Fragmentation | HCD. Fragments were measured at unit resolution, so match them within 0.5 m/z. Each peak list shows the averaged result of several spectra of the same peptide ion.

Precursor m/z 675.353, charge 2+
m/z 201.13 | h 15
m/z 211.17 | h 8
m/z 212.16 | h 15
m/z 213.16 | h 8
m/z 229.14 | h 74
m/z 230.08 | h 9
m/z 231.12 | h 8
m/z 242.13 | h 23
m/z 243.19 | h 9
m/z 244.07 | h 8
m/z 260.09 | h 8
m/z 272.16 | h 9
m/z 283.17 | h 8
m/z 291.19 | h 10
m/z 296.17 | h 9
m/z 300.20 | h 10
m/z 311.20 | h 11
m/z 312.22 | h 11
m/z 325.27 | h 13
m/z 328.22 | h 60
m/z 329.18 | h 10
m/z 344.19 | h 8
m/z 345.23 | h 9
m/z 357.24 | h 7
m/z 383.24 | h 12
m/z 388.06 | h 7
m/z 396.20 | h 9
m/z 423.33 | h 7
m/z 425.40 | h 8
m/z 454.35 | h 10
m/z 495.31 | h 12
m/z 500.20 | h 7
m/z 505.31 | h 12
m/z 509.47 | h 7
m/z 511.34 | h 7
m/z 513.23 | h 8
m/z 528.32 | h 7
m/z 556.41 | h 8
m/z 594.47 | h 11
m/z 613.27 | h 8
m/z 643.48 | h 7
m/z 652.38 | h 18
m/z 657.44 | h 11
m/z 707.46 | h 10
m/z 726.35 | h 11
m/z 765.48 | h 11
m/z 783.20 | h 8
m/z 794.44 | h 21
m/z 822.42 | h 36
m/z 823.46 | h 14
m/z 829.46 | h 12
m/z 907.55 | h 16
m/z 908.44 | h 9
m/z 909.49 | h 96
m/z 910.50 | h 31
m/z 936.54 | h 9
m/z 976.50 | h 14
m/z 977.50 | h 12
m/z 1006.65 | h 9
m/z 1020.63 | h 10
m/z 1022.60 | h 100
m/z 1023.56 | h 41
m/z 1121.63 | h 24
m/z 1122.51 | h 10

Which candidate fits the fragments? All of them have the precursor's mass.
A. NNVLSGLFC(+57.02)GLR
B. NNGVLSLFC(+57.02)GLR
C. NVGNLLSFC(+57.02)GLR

A, NNVLSGLFC(+57.02)GLR. Matched b and y ions per candidate: 13 for A, 7 for B and 3 for C.

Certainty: secure, 99%
Fragment assignments: 201.13 [a2] | 211.17 [b2-H2O] | 212.16 [b2-NH3] | 229.14 [b2] | 300.20 [a3] | 311.20 [b3-NH3] | 328.22 [b3] | 345.23 [y3] | 383.24 [y6^2+] | 423.33 [b4-H2O] | 500.20 [a5] | 505.31 [y4] | 511.34 [b5-NH3] | 528.32 [b5] | 652.38 [y5] | 765.48 [y6] | 822.42 [y7] | 823.46 [y7 isotope] | 909.49 [y8] | 910.50 [y8 isotope] | 1022.60 [y9] | 1023.56 [y9 isotope] | 1121.63 [y10] | 1122.51 [y10 isotope]